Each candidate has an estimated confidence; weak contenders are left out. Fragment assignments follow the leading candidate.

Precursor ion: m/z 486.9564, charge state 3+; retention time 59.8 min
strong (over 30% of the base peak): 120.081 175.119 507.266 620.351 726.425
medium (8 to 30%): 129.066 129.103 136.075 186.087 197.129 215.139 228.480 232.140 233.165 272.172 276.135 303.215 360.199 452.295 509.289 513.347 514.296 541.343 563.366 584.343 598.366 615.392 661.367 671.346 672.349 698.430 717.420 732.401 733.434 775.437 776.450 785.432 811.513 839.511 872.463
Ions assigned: 175.119 [y1], 232.140 [y2], 360.199 [y3], 507.266 [y4], 620.351 [y5], 733.434 [y6], 541.343 [b5], 598.366 [b6], 726.425 [b7], 839.511 [b8], 452.295 [b4-H2O], 513.347 [a5], 698.430 [a7], 811.513 [a8], 129.066 [int. AG], 186.087 [int. GQ], 276.135 [int. FQ], 120.081 [Imm-F]
Putative peptide: RLLSAGQLLFQGR, probability 99%
Modifications: none | Elemental formula: C65H111N21O17 | Theoretical neutral mass: 1457.8467 Da | Error: +0.5 ppm | Explained intensity: 64% | Bond coverage: 8 of 12 | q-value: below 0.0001 | Protein: Mpv17-like protein 2 (MPV17L2, Q567V2)

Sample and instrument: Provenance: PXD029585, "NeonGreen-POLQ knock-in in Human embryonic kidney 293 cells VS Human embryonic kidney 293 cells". Source species: Homo sapiens. Experimental condition: strain: HEK-293T; material: nuclear extract; extract: mNeonGreen-Trap immunoprecipitation. Enzymatic digestion was performed using trypsin. MS2 spectra: HCD, acquired on Orbitrap Exploris 480.